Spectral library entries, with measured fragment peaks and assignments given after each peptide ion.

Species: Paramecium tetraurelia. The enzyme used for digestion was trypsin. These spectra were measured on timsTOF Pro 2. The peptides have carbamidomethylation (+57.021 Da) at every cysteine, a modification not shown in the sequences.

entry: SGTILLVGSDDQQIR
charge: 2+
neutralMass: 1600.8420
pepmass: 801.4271
mz_values: [129.102,129.660,136.075,146.265,175.118,181.646,197.710,246.107,396.580,454.267,472.278,544.317,861.413,918.429,992.122,1017.499,1021.528,1060.920,1130.580,1471.797]
intensity_values: [7,5,5,5,5,4,5,5,6,10,8,11,12,100,8,59,38,8,51,9]
ion: [null,null,null,null,"y1",null,null,"b3",null,"b5-18","b5","y4","y7","y8",null,"y9",null,null,"y10",null]
Confidence: 99%

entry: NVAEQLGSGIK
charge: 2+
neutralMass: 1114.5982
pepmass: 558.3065
mz_values: [80.611,84.081,86.097,88.040,89.753,94.819,97.482,101.071,120.081,123.842,127.086,136.075,141.101,147.112,169.096,173.128,186.123,196.041,214.117,214.153,241.962,285.154,340.116,388.840,460.956,461.272,478.969,503.720,555.281,574.357,685.385,702.411,831.451,902.493,1000.256]
intensity_values: [4,6,24,5,4,4,8,6,6,4,6,6,4,8,23,17,100,4,30,4,5,5,5,20,10,12,6,5,6,8,9,8,29,98,9]
ion: [null,"K-17 immonium","L/I immonium",null,null,null,null,"Q immonium",null,null,null,null,null,"y1",null,null,"a2",null,"b2",null,null,"b3",null,null,null,"y5",null,null,null,"y6","y7-17","y7","y8","y9",null]
Confidence: 99%